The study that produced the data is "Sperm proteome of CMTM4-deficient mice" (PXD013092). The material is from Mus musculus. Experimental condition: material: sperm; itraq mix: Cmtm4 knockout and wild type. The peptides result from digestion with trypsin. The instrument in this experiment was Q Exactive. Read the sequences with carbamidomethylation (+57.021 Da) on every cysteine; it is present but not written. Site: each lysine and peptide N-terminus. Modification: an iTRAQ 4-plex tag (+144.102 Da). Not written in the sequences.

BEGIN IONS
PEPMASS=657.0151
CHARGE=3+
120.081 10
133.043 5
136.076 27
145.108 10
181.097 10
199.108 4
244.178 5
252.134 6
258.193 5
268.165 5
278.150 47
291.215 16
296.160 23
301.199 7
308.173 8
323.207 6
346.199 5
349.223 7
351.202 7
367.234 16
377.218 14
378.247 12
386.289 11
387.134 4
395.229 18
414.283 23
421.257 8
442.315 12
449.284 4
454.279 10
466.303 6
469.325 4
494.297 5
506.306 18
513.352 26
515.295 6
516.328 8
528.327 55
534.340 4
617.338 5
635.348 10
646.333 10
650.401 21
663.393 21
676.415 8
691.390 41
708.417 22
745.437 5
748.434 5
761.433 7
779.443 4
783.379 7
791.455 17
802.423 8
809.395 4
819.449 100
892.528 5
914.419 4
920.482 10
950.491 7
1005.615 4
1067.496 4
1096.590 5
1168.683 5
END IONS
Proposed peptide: LIAAYCNVGDIEGASK
Probability correct: 99%
Elemental formula: C80[13C]6H141N21[15N]2O27S; Theoretical neutral mass: 1968.0230 Da; Mass error: +0.2 ppm; Intensity explained: 22%; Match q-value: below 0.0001; From protein: Leucine-rich PPR motif-containing protein, mitochondrial (Lrpprc, Q6PB66); Protein positions: 202-217; Order not shown by the fragments: I2-A3, C6-N7, G9-D10
Fragment assignments:
y1: 291.22
y2: 378.25
y3: 449.28
y4: 506.31
y5: 635.35
y6: 748.43
y8: 920.48
b1: 258.19
b3: 442.32
b4: 513.35
b5: 676.42
b7: 950.49
y5-18: 617.34
immonium C(cam): 133.04
immonium Y: 136.08
intact tag: 145.11